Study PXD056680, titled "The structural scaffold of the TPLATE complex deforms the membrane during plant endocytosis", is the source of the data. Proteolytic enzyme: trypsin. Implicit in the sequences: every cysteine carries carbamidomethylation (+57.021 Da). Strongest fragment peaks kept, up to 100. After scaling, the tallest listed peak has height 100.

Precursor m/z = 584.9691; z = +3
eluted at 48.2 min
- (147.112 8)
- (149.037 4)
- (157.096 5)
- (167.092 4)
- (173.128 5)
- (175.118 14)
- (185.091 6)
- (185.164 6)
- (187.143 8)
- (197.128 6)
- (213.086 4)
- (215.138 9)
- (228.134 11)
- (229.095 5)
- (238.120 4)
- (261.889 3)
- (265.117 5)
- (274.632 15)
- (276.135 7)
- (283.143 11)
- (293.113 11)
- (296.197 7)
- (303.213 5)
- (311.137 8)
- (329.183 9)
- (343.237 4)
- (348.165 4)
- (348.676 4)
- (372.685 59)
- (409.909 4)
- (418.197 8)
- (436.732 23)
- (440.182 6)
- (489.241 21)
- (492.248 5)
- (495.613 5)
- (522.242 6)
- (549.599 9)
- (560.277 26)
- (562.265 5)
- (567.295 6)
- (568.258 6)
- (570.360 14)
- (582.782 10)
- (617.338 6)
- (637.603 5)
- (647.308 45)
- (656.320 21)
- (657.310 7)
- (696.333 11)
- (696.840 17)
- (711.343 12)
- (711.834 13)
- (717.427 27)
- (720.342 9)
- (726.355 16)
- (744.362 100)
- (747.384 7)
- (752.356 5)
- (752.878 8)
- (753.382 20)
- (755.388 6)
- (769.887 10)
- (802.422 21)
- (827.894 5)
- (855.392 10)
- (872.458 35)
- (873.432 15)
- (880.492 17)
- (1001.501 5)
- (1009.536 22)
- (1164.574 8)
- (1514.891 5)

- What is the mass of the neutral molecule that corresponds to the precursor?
  1751.885 Da, i.e. (m/z − 1.00728) × 3.

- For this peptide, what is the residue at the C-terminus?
  It is lysine (K).

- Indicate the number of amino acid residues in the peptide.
  A total of 15 residues.

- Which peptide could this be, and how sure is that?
  #1 LTVQFYEPSAAQDRK | almost certain

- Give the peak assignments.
  147.11 y1+, 187.14 a2+, 197.13 b2-H2O+, 215.14 b2+, 296.20 b3-H2O+, 303.21 y2+, 329.18 internal-TVQ, 436.73 y8++, 440.18 internal-FYE, 492.25 y9-H2O++, 582.78 y10++, 617.34 y5+, 647.31 y11-H2O++, 656.32 y11++, 711.34 y12-H2O++, 711.83 y12-NH3++, 720.34 y12++, 769.89 y13++, 872.46 y8+, 1001.50 y9+, 1164.57 y10+

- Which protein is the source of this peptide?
  Protein TPLATE (TPLATE, F4J8D3), residues 716 to 730 (other genes whose proteins hold it: 1).